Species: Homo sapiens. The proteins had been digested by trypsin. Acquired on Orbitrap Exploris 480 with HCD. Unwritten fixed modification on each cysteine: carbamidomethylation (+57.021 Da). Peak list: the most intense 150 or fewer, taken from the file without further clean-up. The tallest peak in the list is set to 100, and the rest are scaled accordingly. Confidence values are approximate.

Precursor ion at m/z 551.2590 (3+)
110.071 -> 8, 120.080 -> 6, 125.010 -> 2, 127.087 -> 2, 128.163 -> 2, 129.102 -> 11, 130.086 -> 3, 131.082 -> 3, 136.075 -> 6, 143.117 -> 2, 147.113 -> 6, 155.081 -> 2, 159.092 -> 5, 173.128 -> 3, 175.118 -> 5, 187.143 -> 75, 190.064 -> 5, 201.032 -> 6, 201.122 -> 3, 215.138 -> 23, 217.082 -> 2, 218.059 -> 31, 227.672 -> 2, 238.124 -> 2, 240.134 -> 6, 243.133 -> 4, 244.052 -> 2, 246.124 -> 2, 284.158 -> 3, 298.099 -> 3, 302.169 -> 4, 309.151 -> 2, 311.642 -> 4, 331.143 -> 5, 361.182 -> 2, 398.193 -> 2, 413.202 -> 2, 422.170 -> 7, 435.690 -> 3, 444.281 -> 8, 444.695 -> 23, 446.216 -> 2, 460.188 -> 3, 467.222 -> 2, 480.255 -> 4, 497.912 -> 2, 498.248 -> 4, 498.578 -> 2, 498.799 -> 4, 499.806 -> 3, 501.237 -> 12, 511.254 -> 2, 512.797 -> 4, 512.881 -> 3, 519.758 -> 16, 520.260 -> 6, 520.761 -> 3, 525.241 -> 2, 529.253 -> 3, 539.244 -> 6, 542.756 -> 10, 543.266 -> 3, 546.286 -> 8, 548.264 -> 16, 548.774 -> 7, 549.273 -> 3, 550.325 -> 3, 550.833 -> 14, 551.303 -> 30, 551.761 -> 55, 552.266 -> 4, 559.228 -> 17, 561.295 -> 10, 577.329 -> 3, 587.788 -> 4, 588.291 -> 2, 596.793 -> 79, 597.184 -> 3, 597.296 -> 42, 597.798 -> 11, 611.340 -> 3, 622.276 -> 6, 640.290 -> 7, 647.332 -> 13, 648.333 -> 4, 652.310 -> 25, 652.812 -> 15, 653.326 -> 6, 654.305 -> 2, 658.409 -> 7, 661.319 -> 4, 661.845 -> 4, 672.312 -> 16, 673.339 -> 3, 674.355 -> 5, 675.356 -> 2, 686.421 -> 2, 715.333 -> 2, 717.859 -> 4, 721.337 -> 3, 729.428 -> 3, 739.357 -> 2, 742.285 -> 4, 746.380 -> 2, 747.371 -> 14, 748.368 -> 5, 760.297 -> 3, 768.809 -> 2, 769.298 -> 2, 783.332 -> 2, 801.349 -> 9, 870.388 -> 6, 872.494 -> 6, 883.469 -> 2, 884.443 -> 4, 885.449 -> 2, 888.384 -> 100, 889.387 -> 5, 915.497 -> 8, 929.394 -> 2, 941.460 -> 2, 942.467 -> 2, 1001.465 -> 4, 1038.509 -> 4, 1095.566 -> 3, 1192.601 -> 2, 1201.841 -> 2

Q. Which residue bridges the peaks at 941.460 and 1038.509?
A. Difference 97.049, in line with proline (P) (residue mass 97.053).

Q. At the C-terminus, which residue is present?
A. Arginine, R.

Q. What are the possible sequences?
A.
- GCIEPGPGHWGELSR [0.99]

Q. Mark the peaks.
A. imm. H at 110.071, imm. W at 159.092, y_1 at 175.118, a_2 at 190.064, b_2 at 218.059, b_3 at 331.143, int PGPGH at 446.216, b_4 at 460.188, y_9-NH3 2+ at 511.254, y_9 2+ at 519.758, y_9 2+ isotope at 520.260, y_9 2+ 2nd isotope at 520.761, y_10 2+ at 548.264, y_5 at 561.295, y_11-H2O 2+ at 587.788, y_11-H2O 2+ isotope at 588.291, y_11 2+ at 596.793, y_11 2+ isotope at 597.296, y_11 2+ 2nd isotope at 597.798, y_12-H2O 2+ at 652.310, y_12-H2O 2+ isotope at 652.812, y_12 2+ at 661.319, y_13 2+ at 717.859, y_6 at 747.371, y_6 isotope at 748.368, y_7 at 884.443, y_7 isotope at 885.449, y_8 at 941.460, y_8 isotope at 942.467, y_9 at 1038.509, y_11 at 1192.601

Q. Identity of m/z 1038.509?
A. Peak m/z 1038.509 -> y_9: the last 9 residues (PGHWGELSR), charge 1+.